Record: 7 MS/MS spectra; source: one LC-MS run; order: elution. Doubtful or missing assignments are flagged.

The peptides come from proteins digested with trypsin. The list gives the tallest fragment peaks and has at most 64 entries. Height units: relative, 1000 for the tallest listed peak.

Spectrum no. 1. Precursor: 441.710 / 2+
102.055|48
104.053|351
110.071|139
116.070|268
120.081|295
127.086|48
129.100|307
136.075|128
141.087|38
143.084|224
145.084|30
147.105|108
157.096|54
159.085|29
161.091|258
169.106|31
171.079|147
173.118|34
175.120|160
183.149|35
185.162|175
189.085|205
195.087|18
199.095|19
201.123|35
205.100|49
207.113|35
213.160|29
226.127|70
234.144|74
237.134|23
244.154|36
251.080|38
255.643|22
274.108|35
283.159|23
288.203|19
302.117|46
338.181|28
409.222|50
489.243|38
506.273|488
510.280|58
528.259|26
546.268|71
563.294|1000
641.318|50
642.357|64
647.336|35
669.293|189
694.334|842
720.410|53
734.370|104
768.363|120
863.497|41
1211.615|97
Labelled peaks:
175.120: y1 +R
338.181: y2 +Y
409.222: y3 +A
506.273: y4 +P
563.294: y5 +G
694.334: y6 +M
189.085: b2 +ST
489.243: y4-NH3
546.268: y5-NH3
171.079: b2-H2O
302.117: b3-H2O
161.091: a2
104.053: immonium M
136.075: immonium Y
Sequence: STMGPAYR
Confidence in the match: 95%

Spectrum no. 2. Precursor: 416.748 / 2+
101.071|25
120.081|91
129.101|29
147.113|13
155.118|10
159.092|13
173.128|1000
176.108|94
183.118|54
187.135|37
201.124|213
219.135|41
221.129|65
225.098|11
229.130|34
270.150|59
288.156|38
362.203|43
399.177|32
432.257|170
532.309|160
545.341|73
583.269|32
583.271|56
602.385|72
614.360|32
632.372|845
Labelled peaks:
147.113: y1 +K
432.257: y3 +ER
545.341: y4 +L
632.372: y5 +S
201.124: b2 +IS
288.156: b3 +S
129.101: y1-H2O
614.360: y5-H2O
173.128: a2
Sequence: ISSLERK
Confidence in the match: 60%
Alternatives: SISISVAR - 20%

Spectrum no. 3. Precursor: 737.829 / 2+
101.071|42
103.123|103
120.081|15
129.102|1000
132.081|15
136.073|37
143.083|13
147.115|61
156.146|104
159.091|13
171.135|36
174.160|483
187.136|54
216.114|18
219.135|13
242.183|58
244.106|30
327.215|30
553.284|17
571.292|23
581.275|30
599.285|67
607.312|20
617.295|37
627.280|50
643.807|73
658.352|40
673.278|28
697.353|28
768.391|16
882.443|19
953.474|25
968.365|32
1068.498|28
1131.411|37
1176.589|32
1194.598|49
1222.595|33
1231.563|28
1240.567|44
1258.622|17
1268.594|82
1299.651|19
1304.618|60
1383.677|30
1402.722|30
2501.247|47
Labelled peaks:
147.115: y1 +K
697.353: y6
768.391: y7 +A
882.443: y8 +N
953.474: y9 +A
1068.498: y10 +D
1231.563: y11 +Y
244.106: b2 +GW
129.102: y1-H2O
216.114: a2
120.081: immonium F
136.073: immonium Y
159.091: immonium W
Sequence: GWYDANASNTTFK
Confidence in the match: 90%

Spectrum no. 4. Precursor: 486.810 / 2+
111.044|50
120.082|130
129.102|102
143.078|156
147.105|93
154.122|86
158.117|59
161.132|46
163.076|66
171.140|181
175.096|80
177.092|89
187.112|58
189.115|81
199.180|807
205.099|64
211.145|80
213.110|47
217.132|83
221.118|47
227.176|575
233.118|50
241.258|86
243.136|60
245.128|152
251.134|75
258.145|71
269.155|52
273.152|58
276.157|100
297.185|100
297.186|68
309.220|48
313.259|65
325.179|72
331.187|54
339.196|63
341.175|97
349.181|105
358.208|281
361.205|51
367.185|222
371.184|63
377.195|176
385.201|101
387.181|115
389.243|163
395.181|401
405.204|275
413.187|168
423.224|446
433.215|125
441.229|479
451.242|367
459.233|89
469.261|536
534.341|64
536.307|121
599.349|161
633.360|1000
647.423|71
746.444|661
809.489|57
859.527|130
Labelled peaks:
276.157: y2 +EK
389.243: y3 +L
536.307: y4 +F
633.360: y5 +P
746.444: y6 +L
859.527: y7 +L
227.176: b2 +LL
129.102: y1-H2O
258.145: y2-H2O
199.180: a2
120.082: immonium F
Sequence: LLLPFLEK
Confidence in the match: 95%

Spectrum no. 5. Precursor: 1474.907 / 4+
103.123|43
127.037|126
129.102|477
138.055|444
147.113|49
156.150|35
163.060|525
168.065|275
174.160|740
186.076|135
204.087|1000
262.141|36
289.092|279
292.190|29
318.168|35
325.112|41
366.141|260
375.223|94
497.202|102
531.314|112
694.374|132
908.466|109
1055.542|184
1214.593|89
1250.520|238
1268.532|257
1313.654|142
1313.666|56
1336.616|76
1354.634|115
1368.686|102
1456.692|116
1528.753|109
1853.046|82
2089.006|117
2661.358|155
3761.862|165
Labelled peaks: nothing assigned
Sequence: no reliable match

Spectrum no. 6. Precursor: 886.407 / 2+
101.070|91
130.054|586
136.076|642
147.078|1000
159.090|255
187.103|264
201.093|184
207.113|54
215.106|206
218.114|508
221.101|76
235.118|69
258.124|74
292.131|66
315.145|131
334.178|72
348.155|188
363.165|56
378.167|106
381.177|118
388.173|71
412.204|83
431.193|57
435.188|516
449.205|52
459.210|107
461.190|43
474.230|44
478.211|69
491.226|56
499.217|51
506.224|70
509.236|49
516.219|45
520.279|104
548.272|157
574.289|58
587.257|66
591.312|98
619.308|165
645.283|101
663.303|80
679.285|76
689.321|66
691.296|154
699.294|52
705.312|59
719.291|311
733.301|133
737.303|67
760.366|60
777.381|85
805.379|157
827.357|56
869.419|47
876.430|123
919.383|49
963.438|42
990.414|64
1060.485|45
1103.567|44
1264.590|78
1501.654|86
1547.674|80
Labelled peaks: nothing assigned
Sequence: not identified

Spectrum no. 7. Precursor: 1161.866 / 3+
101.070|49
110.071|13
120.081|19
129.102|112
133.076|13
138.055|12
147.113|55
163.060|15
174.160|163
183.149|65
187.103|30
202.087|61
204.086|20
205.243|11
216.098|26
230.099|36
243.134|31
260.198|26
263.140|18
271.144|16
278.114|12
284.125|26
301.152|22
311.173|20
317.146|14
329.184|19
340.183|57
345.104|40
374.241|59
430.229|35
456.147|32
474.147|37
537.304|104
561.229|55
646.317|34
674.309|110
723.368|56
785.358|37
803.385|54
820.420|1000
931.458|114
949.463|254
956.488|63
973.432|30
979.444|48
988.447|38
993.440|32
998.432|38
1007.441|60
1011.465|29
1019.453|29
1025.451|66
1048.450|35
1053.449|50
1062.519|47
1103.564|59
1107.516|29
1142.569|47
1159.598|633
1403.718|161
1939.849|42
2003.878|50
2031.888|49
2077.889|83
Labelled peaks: nothing assigned
Sequence: no reliable match